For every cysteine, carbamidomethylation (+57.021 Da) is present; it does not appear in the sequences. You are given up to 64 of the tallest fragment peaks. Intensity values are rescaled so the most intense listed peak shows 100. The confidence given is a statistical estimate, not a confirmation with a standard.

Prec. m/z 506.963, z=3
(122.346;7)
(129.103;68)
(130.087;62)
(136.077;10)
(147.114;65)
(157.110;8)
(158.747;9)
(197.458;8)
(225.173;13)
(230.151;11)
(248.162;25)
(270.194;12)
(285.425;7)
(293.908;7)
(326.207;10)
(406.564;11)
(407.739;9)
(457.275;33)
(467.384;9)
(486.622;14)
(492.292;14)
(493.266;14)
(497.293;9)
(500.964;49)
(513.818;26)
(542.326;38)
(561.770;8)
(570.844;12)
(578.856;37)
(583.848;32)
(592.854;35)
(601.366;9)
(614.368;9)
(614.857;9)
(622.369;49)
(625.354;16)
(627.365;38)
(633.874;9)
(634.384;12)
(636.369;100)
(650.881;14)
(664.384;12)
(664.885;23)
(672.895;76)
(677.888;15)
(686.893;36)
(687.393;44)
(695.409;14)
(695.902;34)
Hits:
- RIPQRYVIGTSTK, probability 99%
Formula: C67H115N21O19; Calculated monoisotopic mass: 1517.8678 Da; Share of listed intensity explained: 70%; Backbone bonds with an ion: 9 of 12; From protein: Large ribosomal subunit protein eL6 (LOC113503104, A0A7E5WJ27); Location: 165-177; Taxon: Trichoplusia ni; Precursor neutral mass: 1517.867 Da; Order not fixed by the main ion series: R1-I2, P3-R5
Matched peaks:
129.10  y1-H2O
130.09  y1-NH3
136.08  imm Y
147.11  y1
230.15  y2-H2O
248.16  y2
270.19  b2
326.21  b5++
407.74  b6++
457.28  b7++
493.27  y5
500.96  p-H2O+++
513.82  b8++
542.33  b9++
583.85  b10-H2O++
592.85  b10++
625.35  y11++
627.37  b11-H2O++
634.38  b5-NH3
636.37  b11++
672.90  y12-H2O++
677.89  b12-H2O++
686.89  b12++
687.39  b12++ isotope

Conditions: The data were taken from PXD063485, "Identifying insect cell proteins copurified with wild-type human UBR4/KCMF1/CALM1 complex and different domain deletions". Sample origin: Trichoplusia ni. Sample conditions: strain: High Five cells; material: purified recombinant human UBR4/KCMF1/CALM1 complex with copurified insect proteins; extract: HisTrap affinity and size-exclusion purification. Digestion: trypsin. Fragment spectra were generated by HCD and measured on Orbitrap Exploris 480.